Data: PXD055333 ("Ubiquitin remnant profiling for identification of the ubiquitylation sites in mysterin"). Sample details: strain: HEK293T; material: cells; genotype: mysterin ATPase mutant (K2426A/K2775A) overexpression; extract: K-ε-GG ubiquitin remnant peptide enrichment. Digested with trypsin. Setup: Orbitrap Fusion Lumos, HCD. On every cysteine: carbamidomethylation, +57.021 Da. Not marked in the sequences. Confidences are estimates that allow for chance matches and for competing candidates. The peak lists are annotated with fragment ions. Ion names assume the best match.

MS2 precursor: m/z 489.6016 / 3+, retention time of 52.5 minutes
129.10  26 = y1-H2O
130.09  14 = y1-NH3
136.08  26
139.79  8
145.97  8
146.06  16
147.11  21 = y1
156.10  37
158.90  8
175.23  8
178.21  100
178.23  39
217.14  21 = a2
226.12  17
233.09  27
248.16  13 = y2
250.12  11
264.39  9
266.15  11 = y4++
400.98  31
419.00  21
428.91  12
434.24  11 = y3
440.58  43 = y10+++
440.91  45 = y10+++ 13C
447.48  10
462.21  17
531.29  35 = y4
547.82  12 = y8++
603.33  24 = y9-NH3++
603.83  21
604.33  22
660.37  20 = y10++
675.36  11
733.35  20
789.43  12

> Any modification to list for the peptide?
Yep: a diglycine remnant of ubiquitin on K5.

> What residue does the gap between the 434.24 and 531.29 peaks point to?
gap=97.05; residue=proline (P); residue mass=97.05

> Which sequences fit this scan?
FPQIK(+114.04)AHPWTK (prob. 0.99)